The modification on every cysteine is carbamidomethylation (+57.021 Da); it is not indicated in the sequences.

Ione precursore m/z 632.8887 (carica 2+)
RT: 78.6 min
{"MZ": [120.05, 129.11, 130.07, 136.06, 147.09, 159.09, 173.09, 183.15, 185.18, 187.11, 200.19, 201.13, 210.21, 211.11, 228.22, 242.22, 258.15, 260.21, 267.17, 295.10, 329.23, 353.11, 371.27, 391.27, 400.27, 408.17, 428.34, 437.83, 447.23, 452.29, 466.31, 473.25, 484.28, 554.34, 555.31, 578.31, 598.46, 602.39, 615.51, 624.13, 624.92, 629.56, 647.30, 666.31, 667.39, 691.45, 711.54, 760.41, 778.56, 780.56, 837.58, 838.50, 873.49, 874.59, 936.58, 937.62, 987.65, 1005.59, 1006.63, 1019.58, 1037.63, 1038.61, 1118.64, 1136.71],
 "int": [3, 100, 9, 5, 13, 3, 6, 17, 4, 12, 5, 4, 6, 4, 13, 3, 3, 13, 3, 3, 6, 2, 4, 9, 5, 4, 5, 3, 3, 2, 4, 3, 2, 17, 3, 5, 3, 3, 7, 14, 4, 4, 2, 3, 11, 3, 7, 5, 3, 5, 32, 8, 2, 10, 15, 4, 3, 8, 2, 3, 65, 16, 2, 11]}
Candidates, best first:
1. KVTVGIIYMLK (99%)
Chemical formula: C60H105N13O14S | Matched intensity: 75% | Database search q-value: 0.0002 | Residues the ladder does not order: none
Interpreted peaks:
129.11 y1-H2O
1037.63 y9
837.58 y7
554.34 y4
1038.61 y9 13C
936.58 y8
624.13 precursor-H2O++
260.21 y2
228.22 b2
147.09 y1
667.39 y5
1136.71 y10
874.59 b8
391.27 y3
1005.59 b9
838.50 y7 13C
711.54 b7
329.23 b3
210.21 b2-H2O
428.34 b4
400.27 a4
136.06 Imm-Y
200.19 a2
780.56 y6
937.62 y8 13C
598.46 b6
242.22 y2-H2O
555.31 y4 13C
1019.58 y9-H2O
987.65 b9-H2O
1006.63 b9 13C

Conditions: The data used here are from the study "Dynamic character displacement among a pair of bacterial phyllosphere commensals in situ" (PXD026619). Species in the dataset: Rhizobium sp. Leaf68 and Sphingomonas sp. Leaf257. The sample was digested using trypsin. For these measurements the instrument was Orbitrap Fusion and fragmentation was done by HCD. Expect fragment mass errors of up to 0.5 m/z.